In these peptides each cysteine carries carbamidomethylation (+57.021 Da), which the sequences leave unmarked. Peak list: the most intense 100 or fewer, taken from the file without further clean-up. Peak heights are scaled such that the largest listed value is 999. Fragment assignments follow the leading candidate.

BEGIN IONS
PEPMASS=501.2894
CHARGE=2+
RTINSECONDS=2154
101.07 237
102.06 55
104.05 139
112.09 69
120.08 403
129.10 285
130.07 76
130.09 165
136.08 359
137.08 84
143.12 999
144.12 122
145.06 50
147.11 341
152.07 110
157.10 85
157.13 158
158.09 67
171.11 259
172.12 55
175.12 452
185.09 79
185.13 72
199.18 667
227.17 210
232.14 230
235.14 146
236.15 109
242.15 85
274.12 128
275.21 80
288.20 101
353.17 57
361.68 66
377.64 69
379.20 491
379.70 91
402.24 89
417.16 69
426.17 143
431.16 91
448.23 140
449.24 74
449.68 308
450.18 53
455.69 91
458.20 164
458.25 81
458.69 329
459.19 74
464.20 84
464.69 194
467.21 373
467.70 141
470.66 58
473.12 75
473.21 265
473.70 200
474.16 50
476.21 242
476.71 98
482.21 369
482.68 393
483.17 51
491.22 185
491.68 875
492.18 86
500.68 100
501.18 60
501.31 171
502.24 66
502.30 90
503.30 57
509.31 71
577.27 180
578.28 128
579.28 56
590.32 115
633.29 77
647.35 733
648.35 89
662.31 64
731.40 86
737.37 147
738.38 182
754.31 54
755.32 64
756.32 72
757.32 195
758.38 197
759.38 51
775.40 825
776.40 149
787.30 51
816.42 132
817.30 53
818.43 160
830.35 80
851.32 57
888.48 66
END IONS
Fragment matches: 175.12: y1 +R, 288.20: y2 +L, 402.24: y3 +N, 590.32: y5 +ST, 647.35: y6 +G, 775.40: y7 +Q, 888.48: y8 +L, 227.17: b2 +LL, 158.09: y1-NH3, 758.38: y7-NH3, 379.20: y7-H2O++, 199.18: a2, 101.07: imm(Q), 112.09: imm(R-NH3), 379.70: y7-H2O++ iso1, 648.35: y6 iso1, 759.38: y7-NH3 iso1, 776.40: y7 iso1
Putative peptide: LLQGSTNLR
Assignment confidence: very high
Mods: none; Chemical formula: C42H76N14O14; Matched intensity: 27%; Bonds covered: 7 of 8; Protein: COR domain-containing protein (Mp_1g27080, A0AAF6AUR5); Measured neutral mass: 1000.564 Da

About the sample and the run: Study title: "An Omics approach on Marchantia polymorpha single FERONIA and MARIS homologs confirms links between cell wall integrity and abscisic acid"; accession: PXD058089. This one is from Marchantia polymorpha. Recorded for this sample: run type: fraction series; material: thallus with rhizoids; pooled conditions: Tak-1, Tak-2, Mpfer-1, Mpmri-1; extract: strong cation exchange fractionation; fraction: SCX fraction 7. The protease used was trypsin. Which instrument and fragmentation? Q Exactive Plus and HCD.